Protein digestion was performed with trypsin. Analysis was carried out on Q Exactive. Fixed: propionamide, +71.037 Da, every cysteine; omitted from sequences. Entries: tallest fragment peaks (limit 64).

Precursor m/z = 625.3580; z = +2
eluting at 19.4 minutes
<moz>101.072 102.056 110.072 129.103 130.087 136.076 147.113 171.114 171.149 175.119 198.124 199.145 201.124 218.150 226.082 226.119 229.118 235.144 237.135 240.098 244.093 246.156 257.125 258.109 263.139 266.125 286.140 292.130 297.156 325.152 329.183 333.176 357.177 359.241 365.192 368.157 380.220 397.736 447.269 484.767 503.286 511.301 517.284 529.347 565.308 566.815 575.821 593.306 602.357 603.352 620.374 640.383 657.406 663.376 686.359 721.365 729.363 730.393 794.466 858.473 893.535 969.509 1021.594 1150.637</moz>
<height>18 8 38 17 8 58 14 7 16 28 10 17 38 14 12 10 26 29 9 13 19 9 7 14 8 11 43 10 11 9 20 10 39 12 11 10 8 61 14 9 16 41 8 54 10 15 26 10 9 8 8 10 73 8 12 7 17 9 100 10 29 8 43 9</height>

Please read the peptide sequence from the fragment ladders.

The precursor ion (m/z 625.3580, charge 2+) has a neutral mass of 1248.701 Da.

Series: y; read from: C-terminus; start: water plus a proton (19.018):
y1 175.119: +156.101 = R
y2 246.156: +71.037 = A
y3 359.241: +113.085 = L/I
y5 529.347: +170.106 = a gap that fits A + V, or G + L/I (order open)
y6 657.406: +128.059 = Q
y7 794.466: +137.060 = H
y8 893.535: +99.069 = V
y(n) 1021.594: +128.059 = a gap that fits Q, or A + G (order open)
y(n) 1150.637: +129.043 = E
Subtracting the last y ion from MH+: 99.07 = V

From the N-terminus, the b series, with one proton (1.007) as its origin:
b2 229.118: +228.111 = a gap that fits D + L/I, or E + V, or M + P (order open)
b3 286.140: +57.022 = G
b4 357.177: +71.037 = A
b6 593.306: +236.129 = a gap that fits H + V (order open)
b7 721.365: +128.059 = Q

Putting the steps together: VEGAVHQ{170.106}LAR. This is not a full sequence. Each L may be isoleucine.

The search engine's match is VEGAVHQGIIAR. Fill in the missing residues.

The gap of 170.106 is GI, calculated 170.106.
Peptide mass: 1248.694 Da (calculated).

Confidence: secure
Assignments: Imm-Q at 101.072 | Imm-E at 102.056 | Imm-H at 110.072 | int(AV) at 171.114 | y1+ at 175.119 | a2+ at 201.124 | b2+ at 229.118 | int(VH) at 237.135 | int(EGA-H2O) at 240.098 | y2+ at 246.156 | int(EGA) at 258.109 | int(HQ) at 266.125 | b3+ at 286.140 | b6++ at 297.156 | a4+ at 329.183 | b4+ at 357.177 | y3+ at 359.241 | int(VHQ) at 365.192 | y7++ at 397.736 | y8++ at 447.269 | y10++ at 511.301 | y5+ at 529.347 | a6+ at 565.308 | y11-H2O++ at 566.815 | y11++ at 575.821 | b6+ at 593.306 | y6-NH3+ at 640.383 | y6+ at 657.406 | b7+ at 721.365 | y7+ at 794.466 | y8+ at 893.535 | y10+ at 1021.594 | y11+ at 1150.637